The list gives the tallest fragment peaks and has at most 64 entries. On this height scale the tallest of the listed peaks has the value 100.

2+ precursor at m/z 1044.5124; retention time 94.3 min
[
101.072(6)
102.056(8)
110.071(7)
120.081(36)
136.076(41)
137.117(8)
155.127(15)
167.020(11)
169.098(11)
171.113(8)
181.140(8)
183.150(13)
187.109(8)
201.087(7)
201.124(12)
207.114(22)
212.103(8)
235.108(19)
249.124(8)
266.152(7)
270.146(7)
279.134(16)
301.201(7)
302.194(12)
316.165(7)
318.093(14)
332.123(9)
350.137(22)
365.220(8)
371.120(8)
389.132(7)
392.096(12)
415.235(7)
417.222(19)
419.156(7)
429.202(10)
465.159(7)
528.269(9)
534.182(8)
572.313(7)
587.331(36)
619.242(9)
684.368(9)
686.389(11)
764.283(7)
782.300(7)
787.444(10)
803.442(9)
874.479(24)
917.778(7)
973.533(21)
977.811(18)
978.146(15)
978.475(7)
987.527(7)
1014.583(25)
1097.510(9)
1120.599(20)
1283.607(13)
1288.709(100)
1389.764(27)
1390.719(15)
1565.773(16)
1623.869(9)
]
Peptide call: YADDSFTPAFVSTVGIDFK(+8.01)
Confidence: 99%
Lower-ranked matches: none in contention
Elemental formula: C91[13C]6H138N18[15N]2O31
Theoretical neutral mass: 2086.9979 Da
Annotated peaks:
m/z 155.127: y1
m/z 302.194: y2
m/z 417.222: y3
m/z 587.331: y5
m/z 686.389: y6
m/z 787.444: y7
m/z 874.479: y8
m/z 973.533: y9
m/z 1120.599: y10
m/z 1288.709: y12
m/z 1389.764: y13
m/z 1623.869: y15
m/z 235.108: b2
m/z 350.137: b3
m/z 465.159: b4
m/z 137.117: y1-H2O
m/z 332.123: b3-H2O
m/z 534.182: b5-H2O
m/z 782.300: b7-H2O
m/z 207.114: a2
m/z 169.098: PA internal
m/z 171.113: GI internal
m/z 187.109: VS internal
m/z 201.124: TV internal
m/z 249.124: FT internal
m/z 270.146: TPA internal
m/z 316.165: PAF internal
m/z 318.093: DDS internal
m/z 389.132: ADDS internal
m/z 415.235: PAFV internal
m/z 120.081: imm(F)
m/z 136.076: imm(Y)

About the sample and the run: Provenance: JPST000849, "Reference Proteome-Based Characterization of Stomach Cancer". The specimen is from Homo sapiens. Experimental condition: strain: SNU-16; material: cells; health: stomach cancer; fraction: fraction 6. Digestion enzyme: trypsin. Tandem mass spectra were obtained on Q Exactive by means of HCD fragmentation.